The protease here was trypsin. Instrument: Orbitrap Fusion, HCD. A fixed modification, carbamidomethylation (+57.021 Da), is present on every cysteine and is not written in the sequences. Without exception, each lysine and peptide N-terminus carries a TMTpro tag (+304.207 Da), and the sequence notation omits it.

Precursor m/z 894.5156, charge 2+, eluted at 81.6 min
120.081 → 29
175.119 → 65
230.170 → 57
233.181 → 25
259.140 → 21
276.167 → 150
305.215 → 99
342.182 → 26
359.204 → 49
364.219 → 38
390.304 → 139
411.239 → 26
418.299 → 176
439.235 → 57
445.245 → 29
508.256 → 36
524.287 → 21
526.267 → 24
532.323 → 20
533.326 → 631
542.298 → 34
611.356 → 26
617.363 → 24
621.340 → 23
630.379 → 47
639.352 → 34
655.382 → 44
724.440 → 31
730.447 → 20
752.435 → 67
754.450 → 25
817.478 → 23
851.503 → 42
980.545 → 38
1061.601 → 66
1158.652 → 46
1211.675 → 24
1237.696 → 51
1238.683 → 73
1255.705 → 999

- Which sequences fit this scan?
    LDPPPFSLIVETR, secure

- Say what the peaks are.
  imm(F): 120.081
y(1): 175.119
y(2)-NH3: 259.140
y(2): 276.167
tag ion: 305.215
internal PPF: 342.182
a(1): 390.304
b(1): 418.299
internal PPPF: 439.235
internal PFSL: 445.245
internal PPPFS: 526.267
b(2): 533.326
internal PPFSL: 542.298
y(5): 617.363
b(3): 630.379
internal PPPFSL: 639.352
internal PPFSLI: 655.382
y(6): 730.447
y(7): 817.478
y(9): 1061.601
y(10): 1158.652
y(11)-H2O: 1237.696
y(11)-NH3: 1238.683
y(11): 1255.705

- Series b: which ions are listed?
  b1, b2 and b3.

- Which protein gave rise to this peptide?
  Synaptojanin-1 (Synj1, Q62910), residues 13 to 25.